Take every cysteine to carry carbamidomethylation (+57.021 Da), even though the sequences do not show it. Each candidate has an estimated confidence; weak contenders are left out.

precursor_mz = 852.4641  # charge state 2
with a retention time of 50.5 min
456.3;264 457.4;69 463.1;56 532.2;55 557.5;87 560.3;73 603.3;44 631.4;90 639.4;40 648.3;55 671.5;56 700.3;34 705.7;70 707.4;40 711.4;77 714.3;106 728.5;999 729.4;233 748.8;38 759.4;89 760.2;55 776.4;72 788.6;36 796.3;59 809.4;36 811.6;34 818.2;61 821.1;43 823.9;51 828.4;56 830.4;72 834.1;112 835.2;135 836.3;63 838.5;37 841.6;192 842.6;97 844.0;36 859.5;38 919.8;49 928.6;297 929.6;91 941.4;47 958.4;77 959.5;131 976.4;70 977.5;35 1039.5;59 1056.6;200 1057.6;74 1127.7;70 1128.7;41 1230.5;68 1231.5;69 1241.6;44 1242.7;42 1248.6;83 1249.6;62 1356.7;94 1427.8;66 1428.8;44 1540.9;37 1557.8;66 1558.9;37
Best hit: IYADNAQSIGNTPLVK (confidence 99%)
Mods: none
Calculated mass: 1702.8890 Da
Mass error: +14.5 ppm
Cleavages seen: 12 of 15
Ions assigned:
456.3;264 [y4] 457.4;69 [y4 13C] 463.1;56 [b4] 532.2;55 [none] 557.5;87 [y5] 560.3;73 [b5-NH3] 603.3;44 [none] 631.4;90 [b6-NH3] 639.4;40 [none] 648.3;55 [b6] 671.5;56 [y6] 700.3;34 [none] 705.7;70 [none] 707.4;40 [none] 711.4;77 [y7-NH3] 714.3;106 [y14++] 728.5;999 [y7] 729.4;233 [y7 13C] 748.8;38 [none] 759.4;89 [b7-NH3] 760.2;55 [b7-NH3 13C] 776.4;72 [b7] 788.6;36 [none] 796.3;59 [none] 809.4;36 [none] 811.6;34 [none] 818.2;61 [none] 821.1;43 [none] 823.9;51 [none] 828.4;56 [none] 830.4;72 [none] 834.1;112 [none] 835.2;135 [none] 836.3;63 [none] 838.5;37 [none] 841.6;192 [y8] 842.6;97 [y8 13C] 844.0;36 [none] 859.5;38 [none] 919.8;49 [none] 928.6;297 [y9] 929.6;91 [y9 13C] 941.4;47 [none] 958.4;77 [b9-H2O] 959.5;131 [b9-NH3] 976.4;70 [b9] 977.5;35 [b9 13C] 1039.5;59 [y10-NH3] 1056.6;200 [y10] 1057.6;74 [y10 13C] 1127.7;70 [y11] 1128.7;41 [y11 13C] 1230.5;68 [none] 1231.5;69 [b12-NH3] 1241.6;44 [y12] 1242.7;42 [y12 13C] 1248.6;83 [b12] 1249.6;62 [b12 13C] 1356.7;94 [y13] 1427.8;66 [y14] 1428.8;44 [y14 13C] 1540.9;37 [b15-NH3] 1557.8;66 [b15] 1558.9;37 [b15 13C]

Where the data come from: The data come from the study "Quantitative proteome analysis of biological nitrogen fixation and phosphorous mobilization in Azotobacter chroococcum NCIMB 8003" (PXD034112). Sample details: organism: Azotobacter chroococcum; strain: NCIMB 8003; material: cells. The protease used was trypsin. Fragmentation: CID; instrument: Orbitrap Fusion. Expect fragment mass errors of up to 0.5 m/z.